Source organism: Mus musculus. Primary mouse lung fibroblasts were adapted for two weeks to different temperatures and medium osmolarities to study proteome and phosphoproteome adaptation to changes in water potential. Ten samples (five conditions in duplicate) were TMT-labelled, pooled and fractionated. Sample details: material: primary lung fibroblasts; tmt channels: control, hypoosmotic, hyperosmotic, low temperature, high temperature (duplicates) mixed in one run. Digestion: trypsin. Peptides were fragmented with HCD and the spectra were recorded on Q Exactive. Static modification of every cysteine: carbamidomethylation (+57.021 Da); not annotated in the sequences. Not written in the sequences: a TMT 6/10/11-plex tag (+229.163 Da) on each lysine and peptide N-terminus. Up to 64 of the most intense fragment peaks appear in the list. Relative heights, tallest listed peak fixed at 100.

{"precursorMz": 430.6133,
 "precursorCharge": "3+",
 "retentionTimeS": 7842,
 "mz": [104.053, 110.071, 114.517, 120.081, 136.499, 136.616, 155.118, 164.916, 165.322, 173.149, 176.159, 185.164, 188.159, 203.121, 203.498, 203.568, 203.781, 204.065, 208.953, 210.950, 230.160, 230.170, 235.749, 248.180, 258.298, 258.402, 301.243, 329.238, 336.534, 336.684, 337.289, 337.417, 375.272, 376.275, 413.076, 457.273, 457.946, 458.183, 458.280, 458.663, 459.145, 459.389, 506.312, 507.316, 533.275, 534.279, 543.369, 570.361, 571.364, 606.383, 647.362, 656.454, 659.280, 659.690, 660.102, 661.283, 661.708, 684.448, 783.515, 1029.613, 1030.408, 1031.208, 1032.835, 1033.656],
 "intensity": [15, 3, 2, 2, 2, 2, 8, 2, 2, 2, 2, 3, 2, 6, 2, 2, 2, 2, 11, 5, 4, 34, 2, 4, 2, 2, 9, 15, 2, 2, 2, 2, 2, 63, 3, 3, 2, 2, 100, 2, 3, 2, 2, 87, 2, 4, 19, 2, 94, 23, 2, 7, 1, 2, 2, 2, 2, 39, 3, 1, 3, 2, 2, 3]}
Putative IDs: {"VELLVMK": 0.99}
Mods: only the fixed ones; Elemental formula: C54[13C]8H110N10[15N]2O14S; Calculated mass: 1288.8194 Da; Precursor error: -1.0 ppm; Share of listed intensity explained: 79%; Cleavages seen: 6 of 6; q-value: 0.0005; Protein: 26S proteasome non-ATPase regulatory subunit 13 (Psmd13, Q9WVJ2); Residues: 307-313; Residues the ladder does not order: none
Assignments:
  458.280 b2
  571.364 b3
  507.316 y2
  376.275 y1
  684.448 b4
  230.170 whole tag
  606.383 y3
  543.369 a3
  104.053 immonium M
  329.238 b1
  301.243 a1
  656.454 a4
  783.515 b5